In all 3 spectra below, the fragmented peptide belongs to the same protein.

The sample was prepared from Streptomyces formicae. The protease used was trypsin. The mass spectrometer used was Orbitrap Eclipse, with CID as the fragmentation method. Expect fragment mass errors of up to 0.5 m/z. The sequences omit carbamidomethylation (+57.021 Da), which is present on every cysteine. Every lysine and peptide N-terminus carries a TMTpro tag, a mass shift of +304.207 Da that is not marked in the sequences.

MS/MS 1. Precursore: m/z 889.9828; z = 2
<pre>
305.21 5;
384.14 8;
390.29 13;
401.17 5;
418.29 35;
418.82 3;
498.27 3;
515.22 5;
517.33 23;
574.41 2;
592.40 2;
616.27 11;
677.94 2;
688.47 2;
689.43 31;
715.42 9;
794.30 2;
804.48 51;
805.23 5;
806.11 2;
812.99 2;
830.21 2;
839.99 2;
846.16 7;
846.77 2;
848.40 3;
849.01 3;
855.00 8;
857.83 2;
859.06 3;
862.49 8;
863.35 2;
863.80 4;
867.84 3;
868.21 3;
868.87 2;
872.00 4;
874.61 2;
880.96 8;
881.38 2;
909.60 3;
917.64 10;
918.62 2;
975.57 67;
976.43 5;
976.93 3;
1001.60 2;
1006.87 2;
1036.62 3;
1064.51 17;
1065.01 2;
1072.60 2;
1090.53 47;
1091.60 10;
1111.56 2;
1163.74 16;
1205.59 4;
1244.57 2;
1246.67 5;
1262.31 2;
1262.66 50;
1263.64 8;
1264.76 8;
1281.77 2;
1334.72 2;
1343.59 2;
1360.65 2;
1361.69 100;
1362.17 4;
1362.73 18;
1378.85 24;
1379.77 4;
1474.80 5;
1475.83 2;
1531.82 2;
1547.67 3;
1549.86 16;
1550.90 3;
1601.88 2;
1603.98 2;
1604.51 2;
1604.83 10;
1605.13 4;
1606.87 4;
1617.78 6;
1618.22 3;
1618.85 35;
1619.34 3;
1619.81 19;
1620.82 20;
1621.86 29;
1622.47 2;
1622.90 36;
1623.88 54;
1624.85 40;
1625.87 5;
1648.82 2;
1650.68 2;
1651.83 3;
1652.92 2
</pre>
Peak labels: 384.14 (y3-NH3), 390.29 (a1), 401.17 (y3), 418.29 (b1), 498.27 (y4-NH3), 515.22 (y4), 517.33 (b2), 574.41 (b3), 616.27 (y5), 689.43 (b4), 715.42 (y6), 804.48 (b5), 862.49 (y7), 863.35 (y7 isotope), 880.96 (parent-H2O++), 917.64 (b6), 918.62 (b6 isotope), 975.57 (y8), 976.43 (y8 isotope), 1036.62 (a7), 1064.51 (b7), 1072.60 (y9-H2O), 1090.53 (y9), 1091.60 (y9 isotope), 1163.74 (b8), 1205.59 (y10), 1244.57 (y11-H2O), 1246.67 (b9-H2O), 1262.66 (y11), 1263.64 (y11 isotope), 1264.76 (b9), 1343.59 (y12-H2O), 1361.69 (y12), 1378.85 (b10), 1379.77 (b10 isotope), 1604.83 (b12)
Suggested sequence: IVGDDLFVTNPER - very strong

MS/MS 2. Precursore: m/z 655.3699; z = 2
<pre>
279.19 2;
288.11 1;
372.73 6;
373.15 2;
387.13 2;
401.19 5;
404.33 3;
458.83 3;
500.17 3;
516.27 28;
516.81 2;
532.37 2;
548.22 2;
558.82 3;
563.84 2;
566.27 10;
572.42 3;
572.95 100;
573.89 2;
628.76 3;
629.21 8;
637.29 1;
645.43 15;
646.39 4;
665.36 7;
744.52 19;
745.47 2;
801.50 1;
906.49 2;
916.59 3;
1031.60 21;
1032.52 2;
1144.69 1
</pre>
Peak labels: 279.19 (y2), 404.33 (b1), 532.37 (b2), 548.22 (y5-H2O), 566.27 (y5), 645.43 (b3), 665.36 (y6), 744.52 (b4), 745.47 (b4 isotope), 801.50 (b5), 906.49 (y8), 916.59 (b6), 1031.60 (b7), 1032.52 (b7 isotope), 1144.69 (b8)
Suggested sequence: VQIVGDDLF - very strong

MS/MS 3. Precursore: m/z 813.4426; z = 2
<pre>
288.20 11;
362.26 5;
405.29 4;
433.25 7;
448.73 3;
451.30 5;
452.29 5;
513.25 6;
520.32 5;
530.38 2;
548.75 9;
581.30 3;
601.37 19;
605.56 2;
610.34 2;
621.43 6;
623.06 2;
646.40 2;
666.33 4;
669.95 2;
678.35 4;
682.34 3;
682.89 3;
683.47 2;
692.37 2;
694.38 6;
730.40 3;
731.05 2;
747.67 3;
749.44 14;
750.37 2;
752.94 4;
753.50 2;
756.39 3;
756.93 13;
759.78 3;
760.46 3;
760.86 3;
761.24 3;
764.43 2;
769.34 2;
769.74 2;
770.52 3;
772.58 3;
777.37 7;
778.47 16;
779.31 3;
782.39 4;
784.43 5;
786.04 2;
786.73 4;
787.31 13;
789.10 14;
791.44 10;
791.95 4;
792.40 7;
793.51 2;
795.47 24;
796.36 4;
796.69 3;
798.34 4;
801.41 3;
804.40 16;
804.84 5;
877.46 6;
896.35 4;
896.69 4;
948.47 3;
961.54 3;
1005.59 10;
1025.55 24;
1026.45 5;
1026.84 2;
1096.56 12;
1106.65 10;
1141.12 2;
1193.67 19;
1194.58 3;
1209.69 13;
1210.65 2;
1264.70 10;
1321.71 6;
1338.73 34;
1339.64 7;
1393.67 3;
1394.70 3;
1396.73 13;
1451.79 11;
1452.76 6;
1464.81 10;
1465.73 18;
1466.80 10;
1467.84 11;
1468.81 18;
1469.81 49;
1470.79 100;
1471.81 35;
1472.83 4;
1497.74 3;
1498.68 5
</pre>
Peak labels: 288.20 (y2), 362.26 (b1), 405.29 (a2), 433.25 (b2), 520.32 (b3), 530.38 (y4), 601.37 (y5), 621.43 (b4), 678.35 (b5), 730.40 (y6), 749.44 (b6), 750.37 (b6 isotope), 804.40 (parent-H2O++), 877.46 (y7), 948.47 (y8), 1005.59 (y9), 1025.55 (b8), 1026.45 (b8 isotope), 1096.56 (b9), 1106.65 (y10), 1193.67 (y11), 1194.58 (y11 isotope), 1209.69 (b10), 1210.65 (b10 isotope), 1264.70 (y12), 1338.73 (b11), 1339.64 (b11 isotope), 1451.79 (b12), 1452.76 (b12 isotope)
Suggested sequence: GASTGAFEAIELR - very strong

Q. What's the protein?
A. Enolase (eno, A0ABY3WSE9).

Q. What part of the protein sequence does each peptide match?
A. GASTGAFEAIELR (40-52), VQIVGDDLF (305-313), IVGDDLFVTNPER (307-319).

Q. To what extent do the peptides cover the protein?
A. 7% (28 of 429 residues).